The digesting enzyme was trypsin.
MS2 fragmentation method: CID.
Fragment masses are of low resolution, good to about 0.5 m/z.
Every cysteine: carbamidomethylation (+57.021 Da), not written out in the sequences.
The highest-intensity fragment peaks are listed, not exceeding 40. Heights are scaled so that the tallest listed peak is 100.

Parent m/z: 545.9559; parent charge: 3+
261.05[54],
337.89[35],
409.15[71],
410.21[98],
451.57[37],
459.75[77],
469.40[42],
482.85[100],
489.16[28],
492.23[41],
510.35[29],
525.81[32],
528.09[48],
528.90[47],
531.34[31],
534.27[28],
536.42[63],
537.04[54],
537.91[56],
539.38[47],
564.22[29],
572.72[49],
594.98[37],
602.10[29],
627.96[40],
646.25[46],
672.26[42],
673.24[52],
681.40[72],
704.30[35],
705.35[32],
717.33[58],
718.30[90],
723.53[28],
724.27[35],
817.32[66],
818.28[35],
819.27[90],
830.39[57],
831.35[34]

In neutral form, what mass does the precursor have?
The m/z less the proton mass (1.00728), all multiplied by 3, is 1634.846 Da.

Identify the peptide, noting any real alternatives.
1) HIQIPEVFYYAQK [very high, 99%]

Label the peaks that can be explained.
mz,ion
672.26,y5
819.27,y6
410.21,y6++
459.75,y7++
572.72,y9++
492.23,b4
718.30,b6
817.32,b7
409.15,b7++
482.85,b8++
646.25,b10++
681.40,b11++
818.28,b7 13C

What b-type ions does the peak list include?
b4, b6, b7, b8, b10 and b11.